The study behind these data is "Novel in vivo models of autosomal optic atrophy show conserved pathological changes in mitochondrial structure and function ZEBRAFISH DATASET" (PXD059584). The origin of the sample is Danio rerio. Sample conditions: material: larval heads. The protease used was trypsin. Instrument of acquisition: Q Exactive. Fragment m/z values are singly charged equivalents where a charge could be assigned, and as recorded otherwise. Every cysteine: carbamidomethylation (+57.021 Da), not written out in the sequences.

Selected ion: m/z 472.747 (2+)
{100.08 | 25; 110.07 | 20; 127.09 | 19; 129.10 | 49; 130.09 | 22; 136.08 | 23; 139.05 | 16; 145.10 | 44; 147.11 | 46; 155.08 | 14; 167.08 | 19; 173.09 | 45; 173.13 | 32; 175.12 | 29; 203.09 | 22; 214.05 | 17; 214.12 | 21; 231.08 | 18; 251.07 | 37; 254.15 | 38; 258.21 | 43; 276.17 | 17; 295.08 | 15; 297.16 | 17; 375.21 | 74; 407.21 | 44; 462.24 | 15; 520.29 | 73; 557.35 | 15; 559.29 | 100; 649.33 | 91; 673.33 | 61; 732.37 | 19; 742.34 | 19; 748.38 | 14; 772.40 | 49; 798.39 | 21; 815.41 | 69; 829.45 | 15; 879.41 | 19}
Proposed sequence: ATVNPSPMK (very strong)
Modified residues: none
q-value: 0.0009
Protein match: Nuclear casein kinase and cyclin-dependent kinase substrate 1 (nucks1a, Q66I37)
Precursor neutral mass: 943.479 Da
Order not shown by the fragments: A1-T2, P7-M8
Peaks accounted for:
- y1-18, 129.10
- y1-17, 130.09
- a2, 145.10
- y1, 147.11
- b2-18, 155.08
- b2, 173.09
- internal-VN, 214.12
- b3-18, 254.15
- y3, 375.21
- y4, 462.24
- y5, 559.29
- b7-18, 649.33
- y6, 673.33
- y7, 772.40
- b8, 798.39